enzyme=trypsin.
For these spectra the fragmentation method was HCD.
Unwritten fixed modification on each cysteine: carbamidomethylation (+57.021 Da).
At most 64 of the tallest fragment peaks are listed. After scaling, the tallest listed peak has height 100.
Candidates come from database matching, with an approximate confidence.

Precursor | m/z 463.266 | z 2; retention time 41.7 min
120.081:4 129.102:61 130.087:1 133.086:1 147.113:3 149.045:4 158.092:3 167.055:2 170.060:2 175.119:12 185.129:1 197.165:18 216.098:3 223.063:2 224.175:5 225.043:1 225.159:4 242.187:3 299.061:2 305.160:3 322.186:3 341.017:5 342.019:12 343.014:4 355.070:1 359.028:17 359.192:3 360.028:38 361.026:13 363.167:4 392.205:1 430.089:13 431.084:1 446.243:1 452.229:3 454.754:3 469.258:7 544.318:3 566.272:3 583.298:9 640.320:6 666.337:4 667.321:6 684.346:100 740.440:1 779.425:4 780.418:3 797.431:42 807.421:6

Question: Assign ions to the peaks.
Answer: 175.119 y1 +R, 322.186 y2 +F, 469.258 y3 +F, 583.298 y4 +N, 684.346 y5 +T, 797.431 y6 +I, 242.187 b2 +KI, 158.092 y1-NH3, 305.160 y2-NH3, 452.229 y3-NH3, 566.272 y4-NH3, 666.337 y5-H2O, 667.321 y5-NH3, 779.425 y6-H2O, 224.175 b2-H2O, 225.159 b2-NH3, 454.754 precursor-NH3^2, 216.098 internal TN, 363.167 internal TNF, 120.081 Imm-F

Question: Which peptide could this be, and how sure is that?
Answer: KITNFFR
Probability: 99%

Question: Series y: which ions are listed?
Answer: y1, y2, y3, y4, y5 and y6.